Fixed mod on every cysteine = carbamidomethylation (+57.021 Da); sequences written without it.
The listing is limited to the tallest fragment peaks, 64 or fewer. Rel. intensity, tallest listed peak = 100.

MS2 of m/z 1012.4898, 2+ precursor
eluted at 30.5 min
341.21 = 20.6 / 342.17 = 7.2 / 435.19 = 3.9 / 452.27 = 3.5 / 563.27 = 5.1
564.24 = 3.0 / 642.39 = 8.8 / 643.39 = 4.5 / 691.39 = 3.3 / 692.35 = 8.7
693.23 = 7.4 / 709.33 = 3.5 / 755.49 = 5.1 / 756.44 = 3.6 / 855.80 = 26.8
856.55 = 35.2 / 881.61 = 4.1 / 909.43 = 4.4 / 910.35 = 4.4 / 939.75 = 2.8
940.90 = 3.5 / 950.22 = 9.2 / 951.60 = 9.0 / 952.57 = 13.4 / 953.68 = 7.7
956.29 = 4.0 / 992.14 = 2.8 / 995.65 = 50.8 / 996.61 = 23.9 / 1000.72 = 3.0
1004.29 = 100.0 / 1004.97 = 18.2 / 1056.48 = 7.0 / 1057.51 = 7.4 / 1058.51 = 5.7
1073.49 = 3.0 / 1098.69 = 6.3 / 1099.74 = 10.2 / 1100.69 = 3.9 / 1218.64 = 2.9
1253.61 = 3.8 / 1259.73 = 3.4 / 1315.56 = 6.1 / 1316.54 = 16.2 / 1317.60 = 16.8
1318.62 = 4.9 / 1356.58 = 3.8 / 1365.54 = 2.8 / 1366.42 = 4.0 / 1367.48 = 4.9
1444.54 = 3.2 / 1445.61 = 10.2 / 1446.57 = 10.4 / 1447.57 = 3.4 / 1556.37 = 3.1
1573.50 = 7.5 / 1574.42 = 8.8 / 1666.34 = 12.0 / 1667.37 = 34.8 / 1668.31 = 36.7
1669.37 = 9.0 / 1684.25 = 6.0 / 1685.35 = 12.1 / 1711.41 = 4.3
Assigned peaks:
| m/z | ion |
|---|---|
| 341.21 | y(3) |
| 642.39 | y(6) |
| 755.49 | y(7) |
| 951.60 | y(9) |
| 1098.69 | y(10) |
| 1315.56 | y(12) |
| 855.80 | y(15) 2+ |
| 709.33 | b(5) |
| 1073.49 | b(8) |
| 435.19 | b(3)-NH3 |
| 563.27 | b(4)-NH3 |
| 691.39 | b(5)-H2O |
| 692.35 | b(5)-NH3 |
| 909.43 | b(7)-NH3 |
| 1056.48 | b(8)-NH3 |
| 1365.54 | b(11)-NH3 |
| 643.39 | y(6) M+1 |
Peptide: QWHQEGCFPVLTAEPPK (near certain, 99%)
Chemical formula: C92H134N24O26S; Share of listed intensity explained: 19%; Bonds covered: 7 of 16; From protein: Beta-crystallin B1 (Crybb1, P02523); Species: Rattus norvegicus; Observed mass: 2022.965 Da; Order taken from the database: Q1-W2, H3-E5, G6-C7, P9-V10, T12-E14, P15-K17

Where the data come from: Taxonomy: Rattus norvegicus. Conditions of this sample: strain: Brown Norway; material: retina. The peptides come from proteins digested with trypsin. Note that the instrument was LTQ Orbitrap Velos. Fragments were measured at unit resolution, so match them within 0.5 m/z.